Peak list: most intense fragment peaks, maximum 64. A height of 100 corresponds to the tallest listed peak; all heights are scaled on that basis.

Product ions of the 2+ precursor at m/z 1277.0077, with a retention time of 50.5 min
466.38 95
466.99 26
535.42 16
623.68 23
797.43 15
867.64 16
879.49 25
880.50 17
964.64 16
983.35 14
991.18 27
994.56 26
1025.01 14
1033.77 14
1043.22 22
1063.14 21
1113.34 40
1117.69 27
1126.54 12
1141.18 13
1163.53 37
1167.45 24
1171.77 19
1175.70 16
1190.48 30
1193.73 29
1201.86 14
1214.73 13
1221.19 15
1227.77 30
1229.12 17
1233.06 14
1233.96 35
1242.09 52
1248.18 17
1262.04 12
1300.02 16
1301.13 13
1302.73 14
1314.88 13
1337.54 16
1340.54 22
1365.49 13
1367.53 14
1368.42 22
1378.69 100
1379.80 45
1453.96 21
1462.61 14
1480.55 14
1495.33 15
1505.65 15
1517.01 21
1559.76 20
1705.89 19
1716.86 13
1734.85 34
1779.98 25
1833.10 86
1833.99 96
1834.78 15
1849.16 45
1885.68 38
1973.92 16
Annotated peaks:
ion	m/z
y4	466.38
y7	879.49
y8	994.56
y12	1378.69
b13	1559.76
y16-H2O++	964.64
y7 iso1	880.50
y12 iso1	1379.80
First choice: EEGYELPY[+79.9663]NPATDDY[+79.9663]AVPPPR (confidence 80%); alternatively something unlisted (confidence 20%)
Neutral mass: 2552.001 Da

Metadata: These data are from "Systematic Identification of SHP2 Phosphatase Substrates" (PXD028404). Sample: Homo sapiens. The study identifies direct substrates of the tyrosine phosphatase SHP2 (PTPN11) by combining three phosphoproteomic experiments in SHP2-knockout HEK293 cells re-expressing wild-type or substrate-trapping (C459S/D425A) SHP2 after EGF stimulation. The experiments are pull-down of the trapping mutant complex, global phosphotyrosine profiling, and an in vitro dephosphorylation assay of vanadate-released trapped substrates. DOK1 pull-downs were used for validation. The sample: strain: HEK293 SHP2 knockout; material: cells; genotype: wild-type SHP2; treatment: EGF. Protein cleavage by trypsin. Acquisition details: instrument LTQ Orbitrap Velos, fragmentation CID. The fragment scans are low resolution (about ±0.5 m/z).